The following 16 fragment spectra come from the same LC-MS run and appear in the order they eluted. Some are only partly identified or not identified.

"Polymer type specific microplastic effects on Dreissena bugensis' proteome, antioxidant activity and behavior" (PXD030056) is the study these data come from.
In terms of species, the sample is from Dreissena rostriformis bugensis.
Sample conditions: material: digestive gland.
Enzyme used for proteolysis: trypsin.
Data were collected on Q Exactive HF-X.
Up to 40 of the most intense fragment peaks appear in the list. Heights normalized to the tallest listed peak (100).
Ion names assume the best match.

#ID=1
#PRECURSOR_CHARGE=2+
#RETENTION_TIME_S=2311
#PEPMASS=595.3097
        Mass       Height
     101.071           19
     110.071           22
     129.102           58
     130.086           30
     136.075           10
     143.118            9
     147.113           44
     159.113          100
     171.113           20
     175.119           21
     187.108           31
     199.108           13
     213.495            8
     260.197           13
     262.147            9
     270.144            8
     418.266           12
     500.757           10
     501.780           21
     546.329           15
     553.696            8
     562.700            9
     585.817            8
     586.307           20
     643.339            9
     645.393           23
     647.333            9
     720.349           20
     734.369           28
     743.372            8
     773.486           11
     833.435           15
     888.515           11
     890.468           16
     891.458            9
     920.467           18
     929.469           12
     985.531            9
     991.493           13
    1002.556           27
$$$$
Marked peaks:
imm. Q	101.071
y1-H2O	129.102
y1-NH3	130.086
y1	147.113
a2	171.113
b2	199.108
b3	270.144
precursor-H2O 2+	586.307
y7	720.349
y8	833.435
y9	920.467
y10	991.493
Best match: TPASLTASDAQK, probability 90%
Share of listed intensity explained: 37%; Cleavages seen: 5 of 11; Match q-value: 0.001; From protein: Uncharacterized protein (DPMN_102109, A0A9D4LKI6); Location: 1448-1459; Observed mass: 1188.605 Da
Likely also present: SVNDKVQSAIK (2+, m/z 594.83): b2 187.108, y2 260.197, y4 418.266, b6 643.339, y6 645.393, y7 773.486, y8 888.515, b9 929.469, y9 1002.556

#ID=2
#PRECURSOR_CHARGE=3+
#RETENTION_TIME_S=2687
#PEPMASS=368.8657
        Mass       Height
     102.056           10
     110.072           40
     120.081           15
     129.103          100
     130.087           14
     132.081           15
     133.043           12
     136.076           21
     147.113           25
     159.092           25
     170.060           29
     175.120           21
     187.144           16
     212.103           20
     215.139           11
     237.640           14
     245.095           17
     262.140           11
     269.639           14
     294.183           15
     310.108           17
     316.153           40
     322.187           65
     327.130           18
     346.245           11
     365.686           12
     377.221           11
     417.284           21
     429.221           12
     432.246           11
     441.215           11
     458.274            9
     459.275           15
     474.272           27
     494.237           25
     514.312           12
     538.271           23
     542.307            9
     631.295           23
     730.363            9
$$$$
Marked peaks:
y1-H2O	129.103
y1-NH3	130.087
y1	147.113
y2	262.140
b7 2+	365.686
b4	429.221
y4	432.246
a5	514.312
b5	542.307
b7	730.363
Best match: QRGSIMGLDK, probability 90%
Share of listed intensity explained: 26%; Cleavages seen: 6 of 9; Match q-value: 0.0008; From protein: Uncharacterized protein (DPMN_097920, A0A9D4LBC7); Location: 28-37; Observed mass: 1103.575 Da

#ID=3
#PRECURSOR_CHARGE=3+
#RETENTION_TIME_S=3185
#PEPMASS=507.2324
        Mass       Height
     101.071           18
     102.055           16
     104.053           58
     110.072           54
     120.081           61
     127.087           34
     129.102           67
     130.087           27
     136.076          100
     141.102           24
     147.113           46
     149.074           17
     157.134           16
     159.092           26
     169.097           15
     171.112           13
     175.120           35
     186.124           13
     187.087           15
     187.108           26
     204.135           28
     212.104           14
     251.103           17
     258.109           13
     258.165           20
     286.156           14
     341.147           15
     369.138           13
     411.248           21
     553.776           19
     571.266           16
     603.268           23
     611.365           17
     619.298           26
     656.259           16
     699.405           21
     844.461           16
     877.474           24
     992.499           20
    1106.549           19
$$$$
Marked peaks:
imm. Q	101.071
imm. E	102.055
imm. M	104.053
imm. H	110.072
imm. F	120.081
y1-H2O	129.102
y1-NH3	130.087
y1	147.113
Best match: MQEQLQDHDFTK, probability 60%
Observed mass: 1518.675 Da

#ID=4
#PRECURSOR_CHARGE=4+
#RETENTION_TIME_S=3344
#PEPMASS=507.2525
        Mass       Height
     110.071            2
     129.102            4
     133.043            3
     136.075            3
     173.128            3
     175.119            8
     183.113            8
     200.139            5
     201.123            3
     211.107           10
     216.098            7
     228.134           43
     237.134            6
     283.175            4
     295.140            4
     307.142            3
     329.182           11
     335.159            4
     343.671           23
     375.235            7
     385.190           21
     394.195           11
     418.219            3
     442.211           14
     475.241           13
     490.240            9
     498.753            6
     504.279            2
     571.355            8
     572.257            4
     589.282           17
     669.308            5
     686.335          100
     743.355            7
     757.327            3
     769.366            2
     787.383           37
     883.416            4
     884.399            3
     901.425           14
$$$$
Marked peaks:
imm. H	110.071
imm. C(cam)	133.043
imm. Y	136.075
y1	175.119
b2	237.134
y3	375.235
b5-NH3	490.240
y5	571.355
Best match: VHVNGENERPYC(cam)PVSIR, probability 90%
Share of listed intensity explained: 11%; Cleavages seen: 4 of 16; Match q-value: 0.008; From protein: Doublecortin domain-containing protein (DPMN_187382, A0A9D4I7G1); Location: 187-203; Observed mass: 2024.981 Da
Likely also present: LNTPNGGWR (2+, m/z 507.76): b2 228.134, b3 329.182, y3 418.219, y4 475.241, y5 589.282, y6 686.335, y7 787.383, y8 901.425

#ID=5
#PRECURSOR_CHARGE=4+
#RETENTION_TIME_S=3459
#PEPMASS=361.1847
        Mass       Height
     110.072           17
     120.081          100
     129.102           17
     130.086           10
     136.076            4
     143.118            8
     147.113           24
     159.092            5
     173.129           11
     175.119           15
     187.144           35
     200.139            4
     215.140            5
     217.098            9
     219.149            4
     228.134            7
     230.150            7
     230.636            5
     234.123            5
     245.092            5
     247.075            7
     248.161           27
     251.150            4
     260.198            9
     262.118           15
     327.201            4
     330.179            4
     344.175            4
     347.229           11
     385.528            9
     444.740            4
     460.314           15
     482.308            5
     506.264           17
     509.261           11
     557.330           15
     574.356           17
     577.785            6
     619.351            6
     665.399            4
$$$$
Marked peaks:
imm. H	110.072
imm. W	159.092
y1	175.119
y3 2+	230.636
y8 3+	385.528
y6 2+	444.740
y7 2+	509.261
y8 2+	577.785
Best match: SSLHELWEERR, probability 90%
Share of listed intensity explained: 15%; Cleavages seen: 5 of 10; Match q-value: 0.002; Observed mass: 1440.710 Da

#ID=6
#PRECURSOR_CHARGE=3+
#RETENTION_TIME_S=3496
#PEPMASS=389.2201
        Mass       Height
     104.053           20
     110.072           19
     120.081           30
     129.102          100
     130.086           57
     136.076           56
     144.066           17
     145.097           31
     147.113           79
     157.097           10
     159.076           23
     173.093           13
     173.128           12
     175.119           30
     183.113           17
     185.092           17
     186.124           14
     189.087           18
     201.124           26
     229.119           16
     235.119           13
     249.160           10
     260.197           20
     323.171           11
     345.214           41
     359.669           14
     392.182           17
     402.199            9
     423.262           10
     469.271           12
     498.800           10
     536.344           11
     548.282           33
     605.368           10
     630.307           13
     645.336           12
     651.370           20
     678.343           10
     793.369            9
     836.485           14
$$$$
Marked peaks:
y1-H2O	129.102
y1-NH3	130.086
imm. Y	136.076
y1	147.113
a2	201.124
b2	229.119
y2	260.197
internal DLY	392.182
internal DTGK	402.199
y3	423.262
y8 2+	469.271
y4	536.344
b6	630.307
y5	651.370
y7	836.485
Best match: LDTGKDLYIK, probability 99%
Share of listed intensity explained: 51%; Cleavages seen: 7 of 9; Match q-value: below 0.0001; Observed mass: 1164.638 Da

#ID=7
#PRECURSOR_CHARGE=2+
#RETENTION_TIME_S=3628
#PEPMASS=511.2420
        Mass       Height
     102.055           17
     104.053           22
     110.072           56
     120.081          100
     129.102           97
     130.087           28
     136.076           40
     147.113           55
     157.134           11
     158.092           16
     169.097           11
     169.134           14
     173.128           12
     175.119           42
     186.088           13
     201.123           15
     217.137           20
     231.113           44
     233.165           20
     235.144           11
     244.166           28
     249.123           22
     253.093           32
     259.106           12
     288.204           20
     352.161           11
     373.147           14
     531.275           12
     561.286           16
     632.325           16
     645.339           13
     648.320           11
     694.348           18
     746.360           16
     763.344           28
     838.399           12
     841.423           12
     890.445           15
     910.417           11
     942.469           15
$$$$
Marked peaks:
imm. E	102.055
imm. M	104.053
y1-H2O	129.102
y1-NH3	130.087
y1	147.113
y2-NH3	201.123
y8	890.445
Best match: MSVELEDAK, probability 90%
Share of listed intensity explained: 26%; Cleavages seen: 2 of 8; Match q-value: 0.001; Observed mass: 1020.469 Da

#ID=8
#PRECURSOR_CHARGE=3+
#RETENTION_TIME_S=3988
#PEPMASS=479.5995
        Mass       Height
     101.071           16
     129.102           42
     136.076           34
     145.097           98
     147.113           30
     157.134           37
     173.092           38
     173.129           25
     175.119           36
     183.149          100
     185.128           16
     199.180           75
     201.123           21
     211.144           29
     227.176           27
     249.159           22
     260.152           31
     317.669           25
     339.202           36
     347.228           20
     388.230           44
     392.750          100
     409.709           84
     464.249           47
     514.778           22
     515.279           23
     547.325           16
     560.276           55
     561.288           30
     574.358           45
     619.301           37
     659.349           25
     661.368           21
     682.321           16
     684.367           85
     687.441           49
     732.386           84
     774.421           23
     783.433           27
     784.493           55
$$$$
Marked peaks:
y1	175.119
y4	388.230
b5-H2O	547.325
y6	560.276
y7	659.349
b6-H2O	661.368
Best match: EKPPLNVVGDVGGR, probability 90%
Share of listed intensity explained: 12%; Cleavages seen: 4 of 13; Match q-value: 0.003; From protein: Ribose-phosphate pyrophosphokinase N-terminal domain-containing protein (DPMN_034275, A0A9D4RJL4); Location: 233-246; Observed mass: 1435.777 Da

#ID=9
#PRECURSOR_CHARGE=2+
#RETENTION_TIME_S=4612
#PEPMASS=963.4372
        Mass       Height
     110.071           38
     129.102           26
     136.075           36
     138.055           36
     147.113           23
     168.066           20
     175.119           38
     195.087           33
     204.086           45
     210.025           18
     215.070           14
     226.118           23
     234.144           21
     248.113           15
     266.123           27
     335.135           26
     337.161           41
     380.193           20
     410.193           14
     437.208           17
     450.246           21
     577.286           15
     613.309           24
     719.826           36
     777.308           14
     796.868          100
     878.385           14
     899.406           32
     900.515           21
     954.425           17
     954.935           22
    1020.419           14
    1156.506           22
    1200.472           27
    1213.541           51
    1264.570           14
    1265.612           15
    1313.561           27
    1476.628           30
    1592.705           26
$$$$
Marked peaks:
imm. H	110.071
imm. Y	136.075
y1	175.119
b2	195.087
b3-H2O	248.113
b3	266.123
b4	337.161
b5	450.246
b6	613.309
precursor-H2O 2+	954.425
precursor-H2O 2+ 13C	954.935
y10	1200.472
b11	1264.570
y11	1313.561
y12	1476.628
Best match: HGAAIYIYTC(cam)NSPMGDR, probability 99%
Share of listed intensity explained: 38%; Cleavages seen: 8 of 16; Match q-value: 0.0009; From protein: Homogentisate 1,2-dioxygenase (DPMN_052066, A0A9D4CKA8); Location: 54-70; Observed mass: 1924.860 Da

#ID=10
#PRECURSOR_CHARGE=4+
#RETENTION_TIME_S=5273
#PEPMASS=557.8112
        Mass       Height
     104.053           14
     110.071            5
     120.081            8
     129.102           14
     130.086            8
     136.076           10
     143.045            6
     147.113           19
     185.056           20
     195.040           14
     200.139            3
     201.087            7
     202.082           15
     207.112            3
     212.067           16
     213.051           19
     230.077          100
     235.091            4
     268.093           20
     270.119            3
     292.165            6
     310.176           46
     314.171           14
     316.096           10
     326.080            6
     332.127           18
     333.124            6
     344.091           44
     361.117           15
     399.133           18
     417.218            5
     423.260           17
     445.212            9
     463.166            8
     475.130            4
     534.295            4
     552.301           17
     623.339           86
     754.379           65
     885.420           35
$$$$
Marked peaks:
imm. H	110.071
imm. F	120.081
y1-H2O	129.102
y1-NH3	130.086
y1	147.113
b5-H2O	552.301
Best match: HTIFASNTSSIPIKEIAVATK, probability 50%; or EVVISDYNAKVSVSITFTKK, probability 10%
More than one peptide fits the precursor and some of the fragments.
Observed mass: 2227.216 Da
Likely also present: DNMMAEIYK (2+, m/z 557.75): b2 230.077, y2 310.176, b3 361.117, y3 423.260, y5 623.339, y6 754.379, y7 885.420

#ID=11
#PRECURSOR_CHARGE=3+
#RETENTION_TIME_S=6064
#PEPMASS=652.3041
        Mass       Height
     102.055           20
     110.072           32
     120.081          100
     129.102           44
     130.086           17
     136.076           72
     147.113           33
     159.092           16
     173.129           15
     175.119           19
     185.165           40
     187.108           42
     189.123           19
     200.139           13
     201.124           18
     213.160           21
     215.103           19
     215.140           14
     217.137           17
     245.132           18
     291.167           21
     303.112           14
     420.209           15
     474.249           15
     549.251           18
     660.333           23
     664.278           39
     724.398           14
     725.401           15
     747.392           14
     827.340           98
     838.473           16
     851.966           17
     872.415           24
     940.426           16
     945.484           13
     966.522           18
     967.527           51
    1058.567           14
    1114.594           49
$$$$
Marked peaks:
imm. E	102.055
y1-H2O	129.102
y1-NH3	130.086
imm. Y	136.076
y1	147.113
a2	185.165
b2	213.160
y3	291.167
internal NGM	303.112
y4	420.209
y5	549.251
y6	664.278
y7	827.340
y8	940.426
Best match: VLNGMEIGNSLYDEEGSK, probability 90%
Share of listed intensity explained: 43%; Cleavages seen: 8 of 17; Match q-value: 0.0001; From protein: Phosphoglycerate kinase (DPMN_103136, A0A9D4H9A4); Location: 245-262; Observed mass: 1953.890 Da

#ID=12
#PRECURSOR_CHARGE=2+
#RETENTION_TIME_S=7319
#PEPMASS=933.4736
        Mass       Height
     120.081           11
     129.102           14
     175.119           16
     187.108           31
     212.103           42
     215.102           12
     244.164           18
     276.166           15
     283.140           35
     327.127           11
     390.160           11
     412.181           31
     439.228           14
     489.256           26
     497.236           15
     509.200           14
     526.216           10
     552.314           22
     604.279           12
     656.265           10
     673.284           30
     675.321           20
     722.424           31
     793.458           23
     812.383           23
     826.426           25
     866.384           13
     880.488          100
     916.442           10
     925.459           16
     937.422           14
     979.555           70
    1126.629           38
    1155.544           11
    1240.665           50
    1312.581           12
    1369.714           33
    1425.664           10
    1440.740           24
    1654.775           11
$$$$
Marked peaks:
imm. F	120.081
y1	175.119
a2	187.108
internal PN	212.103
b2	215.102
y2	276.166
internal PNA	283.140
internal DPN	327.127
internal PNAE	412.181
y3	439.228
b5	497.236
y4	552.314
y6	722.424
y7	793.458
y15 2+	826.426
y8	880.488
y9	979.555
y10	1126.629
y11	1240.665
y12	1369.714
y13	1440.740
Best match: VDPNAENFVSAGILYTR, probability 99%
Share of listed intensity explained: 70%; Cleavages seen: 13 of 16; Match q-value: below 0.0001; From protein: Clathrin adaptor alpha-adaptin appendage C-terminal subdomain domain-containing protein (DPMN_008036, A0A9D4MYF9); Location: 20-36; Observed mass: 1864.933 Da

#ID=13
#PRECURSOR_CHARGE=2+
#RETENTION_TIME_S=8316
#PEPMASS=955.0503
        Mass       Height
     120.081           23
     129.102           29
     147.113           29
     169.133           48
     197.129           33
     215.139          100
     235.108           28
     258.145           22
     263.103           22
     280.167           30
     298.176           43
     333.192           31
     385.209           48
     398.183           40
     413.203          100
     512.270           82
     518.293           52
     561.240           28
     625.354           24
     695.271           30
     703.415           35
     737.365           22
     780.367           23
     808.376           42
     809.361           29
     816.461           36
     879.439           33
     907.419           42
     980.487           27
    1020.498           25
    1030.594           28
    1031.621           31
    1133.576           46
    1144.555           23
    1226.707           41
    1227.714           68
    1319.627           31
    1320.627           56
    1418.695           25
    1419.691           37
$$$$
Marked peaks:
y1-H2O	129.102
y1	147.113
y6	703.415
Best match: ALSPLQQQQLVLQIMAK, probability 60%
Observed mass: 1908.086 Da

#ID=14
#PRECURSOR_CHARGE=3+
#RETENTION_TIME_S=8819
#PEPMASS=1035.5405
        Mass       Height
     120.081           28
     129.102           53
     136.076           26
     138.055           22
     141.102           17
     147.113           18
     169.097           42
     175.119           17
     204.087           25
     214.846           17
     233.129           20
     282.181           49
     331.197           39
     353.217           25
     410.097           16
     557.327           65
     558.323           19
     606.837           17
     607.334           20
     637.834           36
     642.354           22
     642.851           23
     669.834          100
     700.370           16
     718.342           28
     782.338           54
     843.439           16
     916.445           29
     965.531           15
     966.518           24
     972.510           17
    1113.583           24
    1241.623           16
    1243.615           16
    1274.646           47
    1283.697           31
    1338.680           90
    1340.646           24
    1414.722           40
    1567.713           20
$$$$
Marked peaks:
imm. F	120.081
y1-H2O	129.102
internal PA-CO	141.102
y1	147.113
internal PA	169.097
internal PAL	282.181
internal PALA	353.217
y5	557.327
b11 2+	606.837
b11 2+ 13C	607.334
y12-CH4SO 2+	637.834
b12 2+	642.354
b12 2+ 13C	642.851
y12 2+	669.834
internal PNLEFV	700.370
y8	916.445
y9-CH4SO	965.531
b9	966.518
b19-NH3 2+	972.510
b10	1113.583
y11	1241.623
b24 2+	1274.646
b12	1283.697
y12	1338.680
b13	1414.722
Best match: KLVGDPNLEFVAMPALAPPDLPM(ox)DPELAK, probability 90%
Share of listed intensity explained: 71%; Cleavages seen: 10 of 28; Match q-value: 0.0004; From protein: GTP-binding nuclear protein (DPMN_015507, A0A9D4S683); Location: 164-192; Observed mass: 3103.600 Da

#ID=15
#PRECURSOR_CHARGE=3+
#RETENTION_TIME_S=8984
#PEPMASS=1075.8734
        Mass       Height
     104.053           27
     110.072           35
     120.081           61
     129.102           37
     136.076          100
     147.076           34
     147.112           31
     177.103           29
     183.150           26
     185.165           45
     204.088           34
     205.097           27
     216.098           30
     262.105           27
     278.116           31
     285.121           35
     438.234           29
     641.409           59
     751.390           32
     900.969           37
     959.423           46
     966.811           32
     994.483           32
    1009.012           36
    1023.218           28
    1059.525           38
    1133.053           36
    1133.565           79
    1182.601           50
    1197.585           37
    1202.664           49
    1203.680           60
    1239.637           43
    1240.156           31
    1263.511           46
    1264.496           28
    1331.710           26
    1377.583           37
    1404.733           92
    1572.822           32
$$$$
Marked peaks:
imm. M	104.053
imm. F	120.081
y1-H2O	129.102
imm. Y	136.076
y1	147.112
a2	177.103
b2	205.097
y6	641.409
y18 2+	900.969
y20 2+	1009.012
y21 2+	1059.525
y22 2+	1133.053
y22 2+ 13C	1133.565
y23 2+	1182.601
Best match: GFMDNALLVFTTDNGGPSYTAANNLPLRGAK, probability 90%
Share of listed intensity explained: 40%; Cleavages seen: 8 of 30; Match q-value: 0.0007; From protein: Sulfatase N-terminal domain-containing protein (DPMN_016123, A0A9D4N937); Location: 224-254; Observed mass: 3224.598 Da

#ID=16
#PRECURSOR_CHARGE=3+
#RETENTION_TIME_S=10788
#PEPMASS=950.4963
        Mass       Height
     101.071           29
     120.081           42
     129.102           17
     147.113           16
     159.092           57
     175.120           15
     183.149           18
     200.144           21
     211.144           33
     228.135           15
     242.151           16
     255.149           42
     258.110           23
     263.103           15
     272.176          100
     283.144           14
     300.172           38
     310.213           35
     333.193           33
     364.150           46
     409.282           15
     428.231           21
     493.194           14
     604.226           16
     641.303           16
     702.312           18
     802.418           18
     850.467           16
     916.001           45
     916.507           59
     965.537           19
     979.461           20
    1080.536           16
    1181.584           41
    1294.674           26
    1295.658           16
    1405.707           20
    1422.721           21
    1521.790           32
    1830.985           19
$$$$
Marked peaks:
imm. Q	101.071
imm. F	120.081
y1-H2O	129.102
y1	147.113
imm. W	159.092
internal PL-CO	183.149
internal PL	211.144
internal VQ	228.135
internal LQ	242.151
internal QE	258.110
internal FD	263.103
a2	272.176
b2	300.172
internal VPL	310.213
y2	333.193
internal TFD	364.150
internal VPLV	409.282
b3	428.231
internal ETFD	493.194
b5-NH3	641.303
y13-NH3 2+	802.418
y6	850.467
y15 2+	916.001
y15 2+ 13C	916.507
y16 2+	965.537
y8	1080.536
y9	1181.584
y10	1294.674
y11-NH3	1405.707
y11	1422.721
y12	1521.790
y15	1830.985
Best match: WLQETFDVPLVVQLTDDEKFLWK, probability 99%
Share of listed intensity explained: 85%; Cleavages seen: 12 of 22; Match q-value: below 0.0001; From protein: Tryptophan--tRNA ligase, cytoplasmic (DPMN_097311, A0A9D4R5M3); Location: 121-143; Observed mass: 2848.467 Da